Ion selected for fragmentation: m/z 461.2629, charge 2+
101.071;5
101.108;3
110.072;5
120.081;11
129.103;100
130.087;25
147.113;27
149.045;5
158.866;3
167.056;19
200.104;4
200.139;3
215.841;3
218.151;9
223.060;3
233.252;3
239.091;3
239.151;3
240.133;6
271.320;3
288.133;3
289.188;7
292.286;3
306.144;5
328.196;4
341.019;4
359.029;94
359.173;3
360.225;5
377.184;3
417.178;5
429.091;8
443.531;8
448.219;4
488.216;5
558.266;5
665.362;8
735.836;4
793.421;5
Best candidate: KQASFAAAK (0.99)
Modifications: none | Elemental formula: C41H68N12O12 | Theoretical neutral mass: 920.5080 Da | Intensity explained: 55% | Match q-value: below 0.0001 | Protein: ABC transporter ATP-binding protein (oppD, A0A0B7GUI8) | Precursor neutral mass: 920.511 Da | Order not shown by the fragments: S4-F5
Fragment matches:
101.071	immonium Q
101.108	a1
120.081	immonium F
129.103	y1-H2O
130.087	y1-NH3
147.113	y1
200.139	y2-H2O
218.151	y2
239.151	b2-H2O
240.133	b2-NH3
288.133	internal ASF-H2O
289.188	y3
306.144	internal ASF
328.196	b3
360.225	y4
377.184	internal ASFA
665.362	y7
793.421	y8

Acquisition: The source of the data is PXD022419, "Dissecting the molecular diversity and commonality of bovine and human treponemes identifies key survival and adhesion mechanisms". Experimental condition: material: cell pellet. The digestion used trypsin. Measured on Q Exactive.